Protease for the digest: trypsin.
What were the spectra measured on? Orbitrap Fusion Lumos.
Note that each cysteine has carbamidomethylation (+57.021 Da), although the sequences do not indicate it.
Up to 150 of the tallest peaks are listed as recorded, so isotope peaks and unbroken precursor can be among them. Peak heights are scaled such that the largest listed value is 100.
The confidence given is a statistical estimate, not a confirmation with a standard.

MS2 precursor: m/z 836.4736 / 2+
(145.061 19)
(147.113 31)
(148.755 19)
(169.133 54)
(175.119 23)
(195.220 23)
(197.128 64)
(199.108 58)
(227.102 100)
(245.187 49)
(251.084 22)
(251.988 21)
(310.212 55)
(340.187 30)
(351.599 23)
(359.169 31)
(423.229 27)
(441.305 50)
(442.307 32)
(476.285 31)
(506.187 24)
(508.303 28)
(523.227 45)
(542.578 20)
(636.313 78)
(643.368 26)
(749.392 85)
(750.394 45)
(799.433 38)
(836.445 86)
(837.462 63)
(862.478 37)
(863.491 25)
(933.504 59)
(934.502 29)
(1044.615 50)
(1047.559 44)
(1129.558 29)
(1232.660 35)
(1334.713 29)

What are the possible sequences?
ANHAELILANPSPVLI
Match confidence: 0.99

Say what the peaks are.
245.187 y2, 310.212 internal PVL, 423.229 b8-NH3²⁺, 441.305 y4, 442.307 y4 iso1, 523.227 b5, 636.313 b6, 749.392 b7, 750.394 b7 iso1, 862.478 b8, 933.504 b9, 934.502 b9 iso1, 1047.559 b10

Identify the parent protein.
Squalene monooxygenase (SQLE, Q14534), residues 319 to 334.